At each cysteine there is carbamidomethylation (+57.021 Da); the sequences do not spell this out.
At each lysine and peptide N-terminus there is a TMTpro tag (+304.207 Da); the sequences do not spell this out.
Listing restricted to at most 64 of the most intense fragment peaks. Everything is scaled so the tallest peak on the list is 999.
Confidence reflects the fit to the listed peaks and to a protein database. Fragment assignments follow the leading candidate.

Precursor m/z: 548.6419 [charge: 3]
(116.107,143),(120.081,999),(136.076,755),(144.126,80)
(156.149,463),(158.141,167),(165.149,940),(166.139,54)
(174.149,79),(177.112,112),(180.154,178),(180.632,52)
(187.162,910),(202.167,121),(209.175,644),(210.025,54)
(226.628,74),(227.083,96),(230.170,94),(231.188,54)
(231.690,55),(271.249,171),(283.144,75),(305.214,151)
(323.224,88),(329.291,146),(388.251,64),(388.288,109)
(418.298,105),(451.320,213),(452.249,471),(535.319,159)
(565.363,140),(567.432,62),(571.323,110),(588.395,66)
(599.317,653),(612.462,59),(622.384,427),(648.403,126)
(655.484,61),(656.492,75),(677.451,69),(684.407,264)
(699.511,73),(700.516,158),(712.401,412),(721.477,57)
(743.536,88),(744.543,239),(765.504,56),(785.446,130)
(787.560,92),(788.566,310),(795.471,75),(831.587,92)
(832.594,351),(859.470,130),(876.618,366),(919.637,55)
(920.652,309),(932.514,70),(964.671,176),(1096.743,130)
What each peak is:
y1 +K 451.320
y2 +N 565.363
y3 +G 622.384
y4 +Y 785.446
y5 +F 932.514
b1 +M[Oxidation] 452.249
b2 +F 599.317
b3 +I 712.401
b4 +F 859.470
b2-CH4SO 535.319
b3-CH4SO 648.403
b4-CH4SO 795.471
a2 571.323
a3 684.407
F immonium 120.081
Y immonium 136.076
whole tag 305.214
Candidate peptides:
1. M[Oxidation]FIFYGNK (98%)
Mods: oxidation on M1; Monoisotopic mass: 1642.9038 Da; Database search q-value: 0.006; Species: Rattus norvegicus

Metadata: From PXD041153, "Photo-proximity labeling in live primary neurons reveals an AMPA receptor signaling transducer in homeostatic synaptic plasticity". Material from Rattus norvegicus was analysed. Photo-proximity labeling with antibody-conjugated flavin photocatalysts was used in live primary rat neurons to biotinylate and recover proteins near the GluA1 subunit of AMPA receptors. Enriched proteins were quantified by TMT multiplexed proteomics to find interactors, leading to a calcium sensor involved in homeostatic plasticity. Sample details: material: primary neurons. Cleaved with trypsin. The mass spectrometer used for acquisition was Orbitrap Exploris 480. The software merged each recognised isotope cluster into one peak at charge 1.